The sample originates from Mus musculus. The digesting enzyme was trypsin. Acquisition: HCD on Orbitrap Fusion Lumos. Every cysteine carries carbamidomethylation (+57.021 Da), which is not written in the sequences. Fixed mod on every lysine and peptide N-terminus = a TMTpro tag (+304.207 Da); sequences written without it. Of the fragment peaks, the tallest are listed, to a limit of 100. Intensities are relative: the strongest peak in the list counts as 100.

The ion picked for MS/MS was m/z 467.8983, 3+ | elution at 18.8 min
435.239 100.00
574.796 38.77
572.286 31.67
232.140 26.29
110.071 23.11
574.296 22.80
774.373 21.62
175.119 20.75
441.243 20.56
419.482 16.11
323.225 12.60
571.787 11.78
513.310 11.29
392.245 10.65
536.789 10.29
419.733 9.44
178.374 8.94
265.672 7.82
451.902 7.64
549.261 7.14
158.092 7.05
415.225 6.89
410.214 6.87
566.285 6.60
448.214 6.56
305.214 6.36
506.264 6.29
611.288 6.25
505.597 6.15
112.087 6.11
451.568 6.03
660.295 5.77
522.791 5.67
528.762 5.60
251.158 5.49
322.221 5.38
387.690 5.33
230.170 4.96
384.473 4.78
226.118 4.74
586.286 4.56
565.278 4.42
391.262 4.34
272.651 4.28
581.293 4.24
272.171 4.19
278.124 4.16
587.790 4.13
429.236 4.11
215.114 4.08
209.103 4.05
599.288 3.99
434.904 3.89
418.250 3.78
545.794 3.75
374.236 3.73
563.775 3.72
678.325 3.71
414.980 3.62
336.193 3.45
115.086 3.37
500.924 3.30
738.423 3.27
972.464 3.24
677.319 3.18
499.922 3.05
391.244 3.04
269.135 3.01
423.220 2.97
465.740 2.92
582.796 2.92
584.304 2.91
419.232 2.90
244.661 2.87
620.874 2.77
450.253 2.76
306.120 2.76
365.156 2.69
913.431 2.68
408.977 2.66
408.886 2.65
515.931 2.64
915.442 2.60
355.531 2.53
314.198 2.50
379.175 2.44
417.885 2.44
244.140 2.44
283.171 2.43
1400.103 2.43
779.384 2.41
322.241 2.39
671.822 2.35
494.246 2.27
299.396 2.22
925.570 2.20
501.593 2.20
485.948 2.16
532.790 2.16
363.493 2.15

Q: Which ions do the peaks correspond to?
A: 112.09 (immonium R-NH3) | 158.09 (y1-NH3) | 175.12 (y1) | 215.11 (y2-NH3) | 232.14 (y2) | 265.67 (b2-H3PO4 2+) | 305.21 (tag ion) | 314.20 (b3-H3PO4 2+) | 379.18 (y7-NH3 2+) | 387.69 (y7 2+) | 435.24 (p-H3PO4 3+) | 448.21 (y4) | 465.74 (y8 2+) | 536.79 (b7-H3PO4 2+) | 549.26 (y5) | 611.29 (b2-NH3) | 660.30 (y6-NH3) | 677.32 (y6) | 774.37 (y7)

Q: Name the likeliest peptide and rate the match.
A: S(ph)RPQTSEGR
Confidence: very strong

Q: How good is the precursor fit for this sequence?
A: By calculation the m/z is 467.8984, which means an error of -0.2 ppm.